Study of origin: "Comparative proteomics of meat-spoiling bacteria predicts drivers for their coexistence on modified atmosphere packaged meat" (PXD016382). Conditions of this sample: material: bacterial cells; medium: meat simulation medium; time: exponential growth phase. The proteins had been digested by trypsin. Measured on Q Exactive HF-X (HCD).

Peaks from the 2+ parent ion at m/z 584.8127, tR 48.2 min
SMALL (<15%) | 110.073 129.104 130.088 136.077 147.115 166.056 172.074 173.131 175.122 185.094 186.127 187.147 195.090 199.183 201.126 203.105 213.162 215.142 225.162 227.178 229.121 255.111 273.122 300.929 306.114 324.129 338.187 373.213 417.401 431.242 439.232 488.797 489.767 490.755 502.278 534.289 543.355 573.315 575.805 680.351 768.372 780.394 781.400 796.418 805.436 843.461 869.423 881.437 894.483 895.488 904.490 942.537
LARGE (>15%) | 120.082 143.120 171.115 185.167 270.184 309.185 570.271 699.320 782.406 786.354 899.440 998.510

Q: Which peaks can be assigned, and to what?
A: 175.122 is y1+, 338.187 is y2+, 439.232 is y3+, 699.320 is y5+, 786.354 is y6+, 899.440 is y7+, 998.510 is y8+, 171.115 is b2+, 270.184 is b3+, 881.437 is y7-H2O+, 490.755 is y8-H2O++, 143.120 is a2+, 575.805 is precursor-H2O++, 173.131 is int. LS-CO, 185.167 is int. IV-CO, 201.126 is int. LS, 213.162 is int. IV, 136.077 is immonium Y

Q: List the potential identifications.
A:
1. GIVLSEMTYR (confidence 0.99)

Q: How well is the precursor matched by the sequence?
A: Since the calculated m/z is 584.8052, the error works out to +12.9 ppm.

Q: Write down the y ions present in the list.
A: y1, y2, y3, y5, y6, y7 and y8.